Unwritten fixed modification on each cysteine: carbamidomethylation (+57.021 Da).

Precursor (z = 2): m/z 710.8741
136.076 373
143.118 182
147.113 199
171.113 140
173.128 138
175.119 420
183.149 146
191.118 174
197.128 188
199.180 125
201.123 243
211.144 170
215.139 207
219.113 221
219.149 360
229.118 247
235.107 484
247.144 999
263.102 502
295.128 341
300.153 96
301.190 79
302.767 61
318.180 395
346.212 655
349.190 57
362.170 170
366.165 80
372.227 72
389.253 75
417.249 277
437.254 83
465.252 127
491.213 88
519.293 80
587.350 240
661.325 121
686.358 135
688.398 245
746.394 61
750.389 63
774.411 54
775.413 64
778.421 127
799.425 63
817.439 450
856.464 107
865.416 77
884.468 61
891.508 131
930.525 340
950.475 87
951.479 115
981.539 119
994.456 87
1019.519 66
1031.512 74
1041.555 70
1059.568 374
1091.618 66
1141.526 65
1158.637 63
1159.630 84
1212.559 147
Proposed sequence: DFVEIETPTLTR
Confidence: 0.99
Monoisotopic mass: 1419.7246 Da
Share of listed intensity explained: 31%
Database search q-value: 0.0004
Neutral mass: 1419.734 Da
Order not shown by the fragments: D1-F2, P8-T9, L10-T11
Assignments: 263.102 -> b2 | 235.107 -> a2 | 817.439 -> y7 | 175.119 -> y1 | 1059.568 -> y9 | 930.525 -> y8 | 688.398 -> y6 | 587.350 -> y5 | 362.170 -> b3 | 300.153 -> int. TPT | 491.213 -> b4 | 389.253 -> y3 | 372.227 -> y3-NH3 | 1041.555 -> y9-H2O | 799.425 -> y7-H2O | 1158.637 -> y10

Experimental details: Sample details: organism: Homo sapiens (ancient); material: dental calculus; extract: demineralized, SP3 protein extraction. The digesting enzyme was trypsin. These spectra were measured on Q Exactive.